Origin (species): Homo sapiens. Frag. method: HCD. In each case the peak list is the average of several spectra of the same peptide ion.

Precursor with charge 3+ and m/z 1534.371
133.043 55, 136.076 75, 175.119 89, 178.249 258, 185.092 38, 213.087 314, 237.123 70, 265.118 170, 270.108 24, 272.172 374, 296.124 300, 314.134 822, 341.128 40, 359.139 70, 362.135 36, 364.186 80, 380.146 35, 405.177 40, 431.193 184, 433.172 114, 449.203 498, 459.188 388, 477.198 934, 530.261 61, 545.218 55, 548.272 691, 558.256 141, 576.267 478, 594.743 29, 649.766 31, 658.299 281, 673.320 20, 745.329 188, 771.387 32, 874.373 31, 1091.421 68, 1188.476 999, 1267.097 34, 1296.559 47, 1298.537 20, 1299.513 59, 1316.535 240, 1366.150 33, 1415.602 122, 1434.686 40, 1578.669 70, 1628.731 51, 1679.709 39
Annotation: y(1) +R (175.12), y(2) +P (272.17), y(5) +PC(+57.02)E (658.30), y(6) +S (745.33), y(7) +E (874.37), y(9) +GC(+57.02) (1091.42), y(10) +P (1188.48), y(10)^2 (594.74), y(11) +Q (1316.54), y(12) +V (1415.60), y(13) +Y (1578.67), y(14) +T (1679.71), b(2) +PD (213.09), b(3) +T (314.13), b(4) +Y (477.20), b(5) +V (576.27), b(6) +P (673.32), y(11)-NH3 (1299.51), y(11)-H2O^2 (649.77), b(3)-H2O (296.12), b(4)-H2O (459.19), b(5)-H2O (558.26), a(2) (185.09), a(4) (449.20), a(5) (548.27), int TY-CO (237.12), int TY (265.12), int PTC(+57.02)-H2O (341.13), int PTC(+57.02) (359.14), int DTY-H2O (362.14), int TYV (364.19), int DTY (380.15), int PTC(+57.02)W (545.22), int PTC(+57.02)WLL (771.39), imm C(cam) (133.04), imm Y (136.08)
ID: PDTYVPTC(+57.02)WLLNNC(+57.02)HPTPGLSGINLTTYVQPGC(+57.02)ESPC(+57.02)EPR (fairly confident, 90%)
Theoretical neutral mass: 4600.0920 Da
Intensity explained: 90%
Cleavages seen: 16 of 39
From protein: Keratin-associated protein 3-1 (KRTAP3-1, Q9BYR8)
Location: 58-97
Order not fixed by the main ion series: P1-D2, T7-T26, G32-C33, P36-E38